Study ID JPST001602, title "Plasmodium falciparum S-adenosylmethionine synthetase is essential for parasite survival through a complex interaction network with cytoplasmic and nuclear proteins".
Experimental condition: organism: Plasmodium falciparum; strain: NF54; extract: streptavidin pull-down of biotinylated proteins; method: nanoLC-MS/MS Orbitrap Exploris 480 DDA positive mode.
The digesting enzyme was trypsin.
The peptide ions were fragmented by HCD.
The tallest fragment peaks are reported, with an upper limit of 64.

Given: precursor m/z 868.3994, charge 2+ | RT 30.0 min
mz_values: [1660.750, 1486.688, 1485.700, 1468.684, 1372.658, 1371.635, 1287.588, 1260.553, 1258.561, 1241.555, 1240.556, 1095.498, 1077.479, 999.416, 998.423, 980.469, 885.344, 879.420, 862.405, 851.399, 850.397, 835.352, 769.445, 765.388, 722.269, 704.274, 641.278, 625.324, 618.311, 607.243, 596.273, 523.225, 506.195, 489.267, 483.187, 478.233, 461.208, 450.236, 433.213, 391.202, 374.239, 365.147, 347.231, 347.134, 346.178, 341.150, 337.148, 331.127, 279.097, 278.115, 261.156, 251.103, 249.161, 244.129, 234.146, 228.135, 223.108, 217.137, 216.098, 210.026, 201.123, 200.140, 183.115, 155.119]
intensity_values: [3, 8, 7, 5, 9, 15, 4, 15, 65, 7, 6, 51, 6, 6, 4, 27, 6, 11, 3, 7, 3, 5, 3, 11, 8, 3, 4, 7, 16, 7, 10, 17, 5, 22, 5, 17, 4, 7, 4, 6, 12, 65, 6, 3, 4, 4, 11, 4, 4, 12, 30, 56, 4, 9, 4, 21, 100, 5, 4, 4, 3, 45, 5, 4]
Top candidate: SYNLYDTNFEDINK
Confidence: 99%
Runners-up: n/a
Molecular formula: C77H110N18O28 | Error: +6.1 ppm | Explained intensity: 78% | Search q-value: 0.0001 | Observed mass: 1734.784 Da
Peaks accounted for:
200.140  int. NL-CO
216.098  int. TN
223.108  a2
228.135  int. NL
244.129  y2-NH3
251.103  b2
261.156  y2
278.115  int. YN
279.097  int. YD
331.127  int. DTN
337.148  a3
347.134  b3-H2O
365.147  b3
374.239  y3
391.202  int. YNL
450.236  a4
461.208  b4-NH3
478.233  b4
489.267  y4
618.311  y5
765.388  y6
862.405  y7-NH3
879.420  y7
980.469  y8
1077.479  y9-H2O
1095.498  y9
1240.556  y10-H2O
1241.555  y10-H2O iso1
1258.561  y10
1371.635  y11
1485.700  y12